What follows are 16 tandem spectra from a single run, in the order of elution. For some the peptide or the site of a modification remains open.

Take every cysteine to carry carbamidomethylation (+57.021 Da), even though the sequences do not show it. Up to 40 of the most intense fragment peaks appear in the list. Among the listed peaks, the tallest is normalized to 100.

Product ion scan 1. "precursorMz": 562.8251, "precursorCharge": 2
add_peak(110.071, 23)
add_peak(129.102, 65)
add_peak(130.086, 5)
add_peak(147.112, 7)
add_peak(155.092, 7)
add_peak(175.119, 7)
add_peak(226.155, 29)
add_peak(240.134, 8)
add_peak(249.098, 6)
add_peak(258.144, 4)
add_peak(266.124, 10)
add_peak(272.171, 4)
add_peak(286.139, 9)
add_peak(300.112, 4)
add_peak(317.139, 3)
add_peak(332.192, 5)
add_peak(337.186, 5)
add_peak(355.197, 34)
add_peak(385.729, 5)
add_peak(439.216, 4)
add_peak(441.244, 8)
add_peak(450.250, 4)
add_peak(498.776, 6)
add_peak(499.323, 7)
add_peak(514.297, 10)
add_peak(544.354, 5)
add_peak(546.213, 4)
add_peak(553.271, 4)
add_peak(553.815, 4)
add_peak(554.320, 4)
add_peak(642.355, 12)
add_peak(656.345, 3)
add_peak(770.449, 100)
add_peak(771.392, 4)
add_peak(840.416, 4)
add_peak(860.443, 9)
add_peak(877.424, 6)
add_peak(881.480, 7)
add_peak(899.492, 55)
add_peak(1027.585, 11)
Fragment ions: none made
Peptide matches: unassigned
Measured neutral mass: 1123.636 Da

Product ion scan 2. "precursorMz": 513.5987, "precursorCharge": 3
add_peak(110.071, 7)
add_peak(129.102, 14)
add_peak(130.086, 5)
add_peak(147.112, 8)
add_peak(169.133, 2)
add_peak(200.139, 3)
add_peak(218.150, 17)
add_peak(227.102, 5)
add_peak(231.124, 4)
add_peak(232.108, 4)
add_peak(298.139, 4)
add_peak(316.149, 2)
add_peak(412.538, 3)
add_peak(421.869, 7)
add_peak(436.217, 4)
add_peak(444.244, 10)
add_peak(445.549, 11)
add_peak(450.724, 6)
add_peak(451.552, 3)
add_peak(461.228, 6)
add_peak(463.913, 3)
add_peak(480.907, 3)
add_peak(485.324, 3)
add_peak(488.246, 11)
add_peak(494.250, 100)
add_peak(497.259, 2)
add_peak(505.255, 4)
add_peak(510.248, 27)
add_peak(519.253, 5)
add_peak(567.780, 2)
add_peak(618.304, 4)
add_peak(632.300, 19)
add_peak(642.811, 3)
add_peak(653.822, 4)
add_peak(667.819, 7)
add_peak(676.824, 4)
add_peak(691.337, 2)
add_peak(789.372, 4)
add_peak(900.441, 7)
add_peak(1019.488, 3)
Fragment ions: none made
Peptide matches: no confident match
Measured neutral mass: 1537.774 Da

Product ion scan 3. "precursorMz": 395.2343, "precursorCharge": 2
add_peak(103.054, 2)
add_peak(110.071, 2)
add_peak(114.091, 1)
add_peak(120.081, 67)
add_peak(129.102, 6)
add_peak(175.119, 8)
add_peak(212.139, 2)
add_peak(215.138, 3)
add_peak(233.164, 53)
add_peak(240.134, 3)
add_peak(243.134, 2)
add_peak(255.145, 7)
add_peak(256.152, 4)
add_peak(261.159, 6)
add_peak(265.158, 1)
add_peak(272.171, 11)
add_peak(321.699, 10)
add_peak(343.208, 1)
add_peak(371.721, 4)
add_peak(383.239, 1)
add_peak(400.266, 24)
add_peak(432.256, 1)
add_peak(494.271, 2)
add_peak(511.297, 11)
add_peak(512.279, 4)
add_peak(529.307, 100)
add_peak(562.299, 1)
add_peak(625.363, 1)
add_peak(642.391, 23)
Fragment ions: y1 (175.119) | y2 (272.171) | y5 (529.307) | y5²⁺ (265.158) | y6 (642.391) | y6²⁺ (321.699) | b2 (261.159) | y2-NH3 (255.145) | y5-H2O (511.297) | y5-NH3 (512.279) | y5-H2O²⁺ (256.152) | y6-NH3 (625.363) | a2 (233.164) | F immonium (120.081)
Peptide matches:
1. FLGVTPR	0.25
2. FLGISPR	0.20
Another sequence also explains some of the peaks.
Measured neutral mass: 788.454 Da

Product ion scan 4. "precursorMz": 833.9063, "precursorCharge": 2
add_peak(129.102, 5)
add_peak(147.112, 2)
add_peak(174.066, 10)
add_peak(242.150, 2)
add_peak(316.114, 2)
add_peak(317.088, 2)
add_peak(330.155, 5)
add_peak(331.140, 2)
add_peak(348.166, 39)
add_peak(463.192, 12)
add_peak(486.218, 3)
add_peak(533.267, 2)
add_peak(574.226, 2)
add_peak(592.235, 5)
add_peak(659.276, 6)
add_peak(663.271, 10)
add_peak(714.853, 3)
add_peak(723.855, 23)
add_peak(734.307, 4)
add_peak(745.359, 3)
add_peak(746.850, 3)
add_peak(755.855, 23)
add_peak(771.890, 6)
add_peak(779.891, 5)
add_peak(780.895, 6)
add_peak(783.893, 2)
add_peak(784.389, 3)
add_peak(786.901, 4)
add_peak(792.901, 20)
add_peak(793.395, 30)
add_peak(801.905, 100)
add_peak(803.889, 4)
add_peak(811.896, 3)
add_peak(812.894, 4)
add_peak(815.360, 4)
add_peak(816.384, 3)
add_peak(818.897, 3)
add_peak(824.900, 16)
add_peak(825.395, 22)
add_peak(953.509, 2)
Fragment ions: none made
Peptide matches: unknown
Measured neutral mass: 1665.798 Da

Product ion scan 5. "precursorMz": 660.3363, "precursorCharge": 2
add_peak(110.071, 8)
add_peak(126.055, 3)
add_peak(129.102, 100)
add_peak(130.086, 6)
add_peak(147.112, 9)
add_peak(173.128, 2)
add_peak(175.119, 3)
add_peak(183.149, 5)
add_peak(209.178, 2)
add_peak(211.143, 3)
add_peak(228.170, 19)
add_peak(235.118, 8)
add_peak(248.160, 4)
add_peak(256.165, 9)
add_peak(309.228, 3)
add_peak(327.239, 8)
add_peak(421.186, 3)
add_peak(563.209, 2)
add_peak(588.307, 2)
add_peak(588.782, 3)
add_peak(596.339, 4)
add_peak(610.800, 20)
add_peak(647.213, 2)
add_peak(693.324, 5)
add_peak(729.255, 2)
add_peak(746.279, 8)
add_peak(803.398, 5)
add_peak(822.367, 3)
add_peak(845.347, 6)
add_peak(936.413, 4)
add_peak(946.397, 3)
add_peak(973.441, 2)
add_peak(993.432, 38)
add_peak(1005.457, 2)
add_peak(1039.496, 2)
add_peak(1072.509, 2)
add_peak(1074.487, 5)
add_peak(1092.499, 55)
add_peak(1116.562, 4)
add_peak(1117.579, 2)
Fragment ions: none made
Peptide matches: unassigned
Measured neutral mass: 1318.658 Da

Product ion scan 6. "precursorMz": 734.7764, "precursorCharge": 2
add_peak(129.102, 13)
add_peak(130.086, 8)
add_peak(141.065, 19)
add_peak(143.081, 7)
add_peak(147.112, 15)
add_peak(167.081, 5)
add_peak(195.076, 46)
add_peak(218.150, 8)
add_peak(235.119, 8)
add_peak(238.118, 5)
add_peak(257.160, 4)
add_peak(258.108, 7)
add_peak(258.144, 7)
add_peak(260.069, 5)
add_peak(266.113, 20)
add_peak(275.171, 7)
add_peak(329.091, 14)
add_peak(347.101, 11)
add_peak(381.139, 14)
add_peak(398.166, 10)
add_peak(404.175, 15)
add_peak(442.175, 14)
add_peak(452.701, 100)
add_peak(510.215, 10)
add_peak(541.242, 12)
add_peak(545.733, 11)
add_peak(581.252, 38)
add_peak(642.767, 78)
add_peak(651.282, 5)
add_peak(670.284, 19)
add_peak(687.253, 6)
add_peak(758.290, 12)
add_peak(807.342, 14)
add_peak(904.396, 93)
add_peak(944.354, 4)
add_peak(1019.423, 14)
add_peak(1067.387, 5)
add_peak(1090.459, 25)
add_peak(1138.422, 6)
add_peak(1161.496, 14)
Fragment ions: none made
Peptide matches: unknown
Measured neutral mass: 1467.538 Da

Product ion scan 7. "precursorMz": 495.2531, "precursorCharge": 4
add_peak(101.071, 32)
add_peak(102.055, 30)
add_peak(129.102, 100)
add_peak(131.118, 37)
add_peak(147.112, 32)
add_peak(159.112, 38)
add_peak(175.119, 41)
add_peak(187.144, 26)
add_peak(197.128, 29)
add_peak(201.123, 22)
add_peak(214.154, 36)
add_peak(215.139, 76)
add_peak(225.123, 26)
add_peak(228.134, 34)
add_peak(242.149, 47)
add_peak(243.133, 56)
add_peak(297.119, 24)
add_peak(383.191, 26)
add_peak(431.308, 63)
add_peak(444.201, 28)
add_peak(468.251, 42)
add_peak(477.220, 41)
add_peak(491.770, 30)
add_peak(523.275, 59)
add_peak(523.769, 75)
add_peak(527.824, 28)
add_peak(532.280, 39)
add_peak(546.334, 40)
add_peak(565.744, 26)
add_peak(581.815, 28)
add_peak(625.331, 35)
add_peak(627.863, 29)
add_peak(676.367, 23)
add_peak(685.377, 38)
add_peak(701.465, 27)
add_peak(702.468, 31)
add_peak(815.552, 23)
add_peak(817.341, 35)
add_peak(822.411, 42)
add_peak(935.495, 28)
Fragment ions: none made
Peptide matches: no confident match
Measured neutral mass: 1976.983 Da

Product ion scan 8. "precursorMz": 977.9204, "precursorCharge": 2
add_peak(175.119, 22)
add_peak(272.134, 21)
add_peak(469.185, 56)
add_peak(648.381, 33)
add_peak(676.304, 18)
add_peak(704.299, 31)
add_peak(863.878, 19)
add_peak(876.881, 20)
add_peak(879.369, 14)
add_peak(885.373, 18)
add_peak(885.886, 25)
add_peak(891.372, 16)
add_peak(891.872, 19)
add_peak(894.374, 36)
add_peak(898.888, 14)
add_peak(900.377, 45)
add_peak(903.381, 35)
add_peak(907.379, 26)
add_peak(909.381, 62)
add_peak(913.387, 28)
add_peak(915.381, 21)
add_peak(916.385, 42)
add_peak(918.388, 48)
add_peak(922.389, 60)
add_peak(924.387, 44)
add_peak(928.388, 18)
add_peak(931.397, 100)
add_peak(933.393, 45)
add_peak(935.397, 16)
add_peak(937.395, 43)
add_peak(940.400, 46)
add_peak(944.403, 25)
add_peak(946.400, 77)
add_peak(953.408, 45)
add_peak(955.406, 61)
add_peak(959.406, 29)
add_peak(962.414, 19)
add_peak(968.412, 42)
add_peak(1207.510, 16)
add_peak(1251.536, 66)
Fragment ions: none made
Peptide matches: unknown
Measured neutral mass: 1953.826 Da

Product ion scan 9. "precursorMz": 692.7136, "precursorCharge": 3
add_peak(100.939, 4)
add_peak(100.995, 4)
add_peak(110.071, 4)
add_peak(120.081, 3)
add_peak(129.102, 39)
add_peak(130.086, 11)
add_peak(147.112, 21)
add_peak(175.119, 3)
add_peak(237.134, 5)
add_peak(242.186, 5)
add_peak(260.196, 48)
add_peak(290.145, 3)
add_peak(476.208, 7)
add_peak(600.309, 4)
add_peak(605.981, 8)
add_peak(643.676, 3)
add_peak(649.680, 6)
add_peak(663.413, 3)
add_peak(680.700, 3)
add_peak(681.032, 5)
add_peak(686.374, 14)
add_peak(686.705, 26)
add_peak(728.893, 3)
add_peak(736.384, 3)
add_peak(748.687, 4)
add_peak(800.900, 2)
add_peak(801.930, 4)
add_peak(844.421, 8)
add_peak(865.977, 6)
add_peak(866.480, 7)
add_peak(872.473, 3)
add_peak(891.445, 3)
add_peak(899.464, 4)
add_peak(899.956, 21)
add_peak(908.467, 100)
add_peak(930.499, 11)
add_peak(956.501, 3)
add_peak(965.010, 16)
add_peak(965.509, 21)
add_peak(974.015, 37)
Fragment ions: none made
Peptide matches: unidentified
Measured neutral mass: 2075.119 Da

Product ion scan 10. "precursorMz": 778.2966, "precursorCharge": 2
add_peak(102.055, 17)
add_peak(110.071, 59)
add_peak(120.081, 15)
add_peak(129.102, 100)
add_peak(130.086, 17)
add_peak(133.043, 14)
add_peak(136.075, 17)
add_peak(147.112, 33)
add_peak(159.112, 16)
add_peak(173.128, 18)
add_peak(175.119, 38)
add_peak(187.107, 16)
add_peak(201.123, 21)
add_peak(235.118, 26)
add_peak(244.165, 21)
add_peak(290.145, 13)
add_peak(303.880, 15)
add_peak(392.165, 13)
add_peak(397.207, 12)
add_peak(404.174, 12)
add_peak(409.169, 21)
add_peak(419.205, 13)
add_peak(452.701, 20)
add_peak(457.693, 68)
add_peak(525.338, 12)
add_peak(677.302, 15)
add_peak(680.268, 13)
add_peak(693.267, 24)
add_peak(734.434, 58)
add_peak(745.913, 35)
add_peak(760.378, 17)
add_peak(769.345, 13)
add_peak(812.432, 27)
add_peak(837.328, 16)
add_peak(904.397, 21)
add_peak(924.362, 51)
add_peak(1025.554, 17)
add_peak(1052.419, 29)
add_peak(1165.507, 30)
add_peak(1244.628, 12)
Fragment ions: none made
Peptide matches: not identified
Measured neutral mass: 1554.579 Da

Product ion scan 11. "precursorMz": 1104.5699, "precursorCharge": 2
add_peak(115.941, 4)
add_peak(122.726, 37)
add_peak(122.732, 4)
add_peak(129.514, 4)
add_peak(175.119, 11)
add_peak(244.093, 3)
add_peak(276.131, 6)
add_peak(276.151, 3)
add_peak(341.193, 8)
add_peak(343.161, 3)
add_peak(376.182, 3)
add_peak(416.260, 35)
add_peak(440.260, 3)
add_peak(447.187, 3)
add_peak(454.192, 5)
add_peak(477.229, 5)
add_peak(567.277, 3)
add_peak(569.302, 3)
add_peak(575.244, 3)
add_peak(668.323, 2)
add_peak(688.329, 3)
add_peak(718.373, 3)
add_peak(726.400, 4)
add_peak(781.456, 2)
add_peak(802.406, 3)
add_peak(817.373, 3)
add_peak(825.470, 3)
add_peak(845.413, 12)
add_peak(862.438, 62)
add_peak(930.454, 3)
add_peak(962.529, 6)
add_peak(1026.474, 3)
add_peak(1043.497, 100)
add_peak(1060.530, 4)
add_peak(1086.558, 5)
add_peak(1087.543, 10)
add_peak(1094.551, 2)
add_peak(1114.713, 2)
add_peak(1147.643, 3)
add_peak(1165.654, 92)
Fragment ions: none made
Peptide matches: unassigned
Measured neutral mass: 2207.125 Da

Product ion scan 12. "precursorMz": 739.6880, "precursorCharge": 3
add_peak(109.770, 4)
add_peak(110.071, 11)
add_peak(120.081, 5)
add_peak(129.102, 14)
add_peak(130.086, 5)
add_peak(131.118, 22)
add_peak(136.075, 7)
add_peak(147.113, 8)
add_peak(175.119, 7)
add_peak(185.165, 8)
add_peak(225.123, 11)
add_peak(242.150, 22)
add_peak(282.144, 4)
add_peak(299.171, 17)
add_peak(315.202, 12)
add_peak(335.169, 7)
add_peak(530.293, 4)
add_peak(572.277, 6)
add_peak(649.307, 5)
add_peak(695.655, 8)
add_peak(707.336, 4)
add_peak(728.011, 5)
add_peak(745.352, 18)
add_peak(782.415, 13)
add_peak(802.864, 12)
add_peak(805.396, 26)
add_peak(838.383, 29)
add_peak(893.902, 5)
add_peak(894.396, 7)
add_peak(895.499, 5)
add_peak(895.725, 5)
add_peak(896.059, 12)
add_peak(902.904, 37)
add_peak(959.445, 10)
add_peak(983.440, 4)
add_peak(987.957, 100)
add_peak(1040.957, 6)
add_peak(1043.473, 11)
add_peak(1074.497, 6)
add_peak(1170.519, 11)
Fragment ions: none made
Peptide matches: none found
Measured neutral mass: 2216.042 Da

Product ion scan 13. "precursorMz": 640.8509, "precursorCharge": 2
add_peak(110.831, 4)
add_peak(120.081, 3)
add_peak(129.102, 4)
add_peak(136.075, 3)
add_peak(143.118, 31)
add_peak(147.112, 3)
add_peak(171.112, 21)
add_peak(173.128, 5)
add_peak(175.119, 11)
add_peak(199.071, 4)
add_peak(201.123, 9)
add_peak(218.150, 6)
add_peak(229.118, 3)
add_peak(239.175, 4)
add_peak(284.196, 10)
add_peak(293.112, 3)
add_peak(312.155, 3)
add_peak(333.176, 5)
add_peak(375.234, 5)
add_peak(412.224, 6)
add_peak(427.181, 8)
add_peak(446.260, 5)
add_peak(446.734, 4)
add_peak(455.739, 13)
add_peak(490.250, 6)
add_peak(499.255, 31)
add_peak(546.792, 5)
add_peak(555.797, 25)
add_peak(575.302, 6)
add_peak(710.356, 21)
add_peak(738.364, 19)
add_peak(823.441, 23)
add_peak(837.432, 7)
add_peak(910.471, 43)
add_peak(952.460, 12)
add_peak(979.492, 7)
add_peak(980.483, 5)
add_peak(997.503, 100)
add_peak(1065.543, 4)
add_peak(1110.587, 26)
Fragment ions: y1 (147.112) | y7 (910.471) | y7²⁺ (455.739) | y8 (997.503) | y8²⁺ (499.255) | y9 (1110.587) | y9²⁺ (555.797) | b2 (171.112) | b3 (284.196) | y1-H2O (129.102) | y7-H2O²⁺ (446.734) | y8-H2O (979.492) | y8-NH3 (980.483) | y8-H2O²⁺ (490.250) | y9-H2O²⁺ (546.792) | y10-H2O²⁺ (575.302) | a2 (143.118) | internal-IS-CO (173.128) | internal-IS (201.123) | F immonium (120.081)
Peptide matches:
1. LGISTFWSLEK	0.25
Measured neutral mass: 1279.687 Da
Another precursor seems to contribute: ESLDVYELDAK, 2+, precursor 641.31. Ions: y2 (218.150) | y3 (333.176) | y4 (446.260) | y6 (738.364) | y7 (837.432) | y8 (952.460) | y9 (1065.543)

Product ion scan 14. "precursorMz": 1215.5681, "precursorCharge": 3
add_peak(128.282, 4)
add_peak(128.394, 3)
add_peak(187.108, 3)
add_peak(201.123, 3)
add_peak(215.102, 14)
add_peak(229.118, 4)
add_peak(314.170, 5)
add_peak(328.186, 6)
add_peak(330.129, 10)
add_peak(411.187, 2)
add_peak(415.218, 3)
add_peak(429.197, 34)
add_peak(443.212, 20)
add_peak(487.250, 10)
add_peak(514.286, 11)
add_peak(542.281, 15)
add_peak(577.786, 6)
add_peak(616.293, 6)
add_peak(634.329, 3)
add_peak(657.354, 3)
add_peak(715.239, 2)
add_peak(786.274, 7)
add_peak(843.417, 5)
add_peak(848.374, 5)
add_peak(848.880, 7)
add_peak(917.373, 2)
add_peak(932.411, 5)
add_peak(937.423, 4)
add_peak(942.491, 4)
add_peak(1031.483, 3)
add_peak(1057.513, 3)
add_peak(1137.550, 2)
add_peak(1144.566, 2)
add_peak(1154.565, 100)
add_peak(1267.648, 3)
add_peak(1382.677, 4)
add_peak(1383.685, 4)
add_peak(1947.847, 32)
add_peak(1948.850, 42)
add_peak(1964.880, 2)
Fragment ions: none made
Peptide matches: no peptide assigned
Measured neutral mass: 3643.682 Da

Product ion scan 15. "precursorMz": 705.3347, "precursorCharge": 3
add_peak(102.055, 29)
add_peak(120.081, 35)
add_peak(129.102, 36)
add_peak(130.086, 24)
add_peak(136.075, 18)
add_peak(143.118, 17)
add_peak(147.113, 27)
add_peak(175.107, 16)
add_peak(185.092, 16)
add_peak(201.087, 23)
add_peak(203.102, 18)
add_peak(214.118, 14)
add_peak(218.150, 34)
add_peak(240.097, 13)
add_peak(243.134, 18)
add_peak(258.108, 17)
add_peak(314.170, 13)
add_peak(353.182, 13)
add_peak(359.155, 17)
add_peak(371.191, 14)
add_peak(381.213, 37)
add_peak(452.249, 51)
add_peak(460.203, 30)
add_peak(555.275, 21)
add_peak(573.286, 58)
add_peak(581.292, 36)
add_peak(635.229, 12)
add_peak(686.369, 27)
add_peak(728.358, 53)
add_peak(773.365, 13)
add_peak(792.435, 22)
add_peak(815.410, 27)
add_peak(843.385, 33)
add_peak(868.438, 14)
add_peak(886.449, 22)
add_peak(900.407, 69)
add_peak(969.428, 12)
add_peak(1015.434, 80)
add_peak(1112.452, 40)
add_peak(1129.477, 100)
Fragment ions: none made
Peptide matches: unidentified
Measured neutral mass: 2112.982 Da

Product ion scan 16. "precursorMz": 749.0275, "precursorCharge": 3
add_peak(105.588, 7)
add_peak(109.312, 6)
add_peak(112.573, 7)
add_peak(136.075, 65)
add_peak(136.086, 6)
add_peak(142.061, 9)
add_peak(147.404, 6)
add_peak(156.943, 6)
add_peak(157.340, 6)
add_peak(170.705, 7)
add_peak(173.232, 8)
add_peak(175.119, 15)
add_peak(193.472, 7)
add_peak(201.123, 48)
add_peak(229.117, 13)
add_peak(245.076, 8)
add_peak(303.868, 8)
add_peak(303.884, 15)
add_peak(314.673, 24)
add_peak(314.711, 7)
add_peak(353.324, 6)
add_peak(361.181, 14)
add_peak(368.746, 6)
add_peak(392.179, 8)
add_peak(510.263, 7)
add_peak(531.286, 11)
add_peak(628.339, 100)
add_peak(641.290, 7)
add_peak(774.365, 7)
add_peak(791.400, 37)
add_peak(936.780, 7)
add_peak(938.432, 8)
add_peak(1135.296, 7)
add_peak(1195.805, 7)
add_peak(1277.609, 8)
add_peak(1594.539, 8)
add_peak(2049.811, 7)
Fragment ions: none made
Peptide matches: none found
Measured neutral mass: 2244.061 Da

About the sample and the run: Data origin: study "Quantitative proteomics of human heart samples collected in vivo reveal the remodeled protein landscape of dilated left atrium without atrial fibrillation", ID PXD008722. The sample analysed here came from Homo sapiens. Experimental condition: material: right atrium biopsy; clinical group: mitral valve regurgitation; fraction: 11. Enzyme used for proteolysis: trypsin. Instrument used: Q Exactive. Fragmentation used: HCD.